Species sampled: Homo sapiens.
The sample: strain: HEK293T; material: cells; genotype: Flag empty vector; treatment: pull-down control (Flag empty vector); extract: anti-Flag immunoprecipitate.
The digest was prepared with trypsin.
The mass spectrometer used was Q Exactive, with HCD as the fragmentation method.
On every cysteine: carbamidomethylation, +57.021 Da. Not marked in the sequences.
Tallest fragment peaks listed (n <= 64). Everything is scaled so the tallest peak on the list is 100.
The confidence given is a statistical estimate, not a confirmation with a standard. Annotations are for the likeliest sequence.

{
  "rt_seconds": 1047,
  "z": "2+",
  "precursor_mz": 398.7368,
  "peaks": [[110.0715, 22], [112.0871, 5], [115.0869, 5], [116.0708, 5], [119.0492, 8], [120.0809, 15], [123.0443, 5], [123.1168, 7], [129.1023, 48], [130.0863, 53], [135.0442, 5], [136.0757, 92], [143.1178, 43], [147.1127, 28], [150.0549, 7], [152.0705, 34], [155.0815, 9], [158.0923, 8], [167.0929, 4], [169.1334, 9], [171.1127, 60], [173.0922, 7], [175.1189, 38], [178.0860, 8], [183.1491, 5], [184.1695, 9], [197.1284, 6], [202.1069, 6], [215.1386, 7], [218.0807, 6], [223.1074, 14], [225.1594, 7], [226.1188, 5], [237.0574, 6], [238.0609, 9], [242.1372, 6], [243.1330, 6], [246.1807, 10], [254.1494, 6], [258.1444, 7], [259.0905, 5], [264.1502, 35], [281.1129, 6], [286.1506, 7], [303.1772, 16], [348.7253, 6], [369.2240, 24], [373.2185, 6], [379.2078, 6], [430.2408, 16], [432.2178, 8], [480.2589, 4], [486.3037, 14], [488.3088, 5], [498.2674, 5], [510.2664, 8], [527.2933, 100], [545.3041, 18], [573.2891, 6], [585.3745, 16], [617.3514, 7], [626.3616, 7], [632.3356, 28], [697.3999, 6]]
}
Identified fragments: 112.0871 -> immonium R-NH3, 143.1178 -> a2, 158.0923 -> y1-NH3, 171.1127 -> b2, 175.1189 -> y1, 254.1494 -> VPG internal, 264.1502 -> y5++, 373.2185 -> y3, 430.2408 -> y4, 510.2664 -> y5-NH3, 527.2933 -> y5, 626.3616 -> y6, 697.3999 -> y7
Interpretation: VAVPGPTR (0.99)
Chemical formula: C35H61N11O10 | Calculated mass: 795.4603 Da | Error: -1.6 ppm | Cleavages seen: 6 of 7 | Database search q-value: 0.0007 | Source protein: Proline/serine-rich coiled-coil protein 1 (PSRC1, Q6PGN9) | Neutral mass: 795.459 Da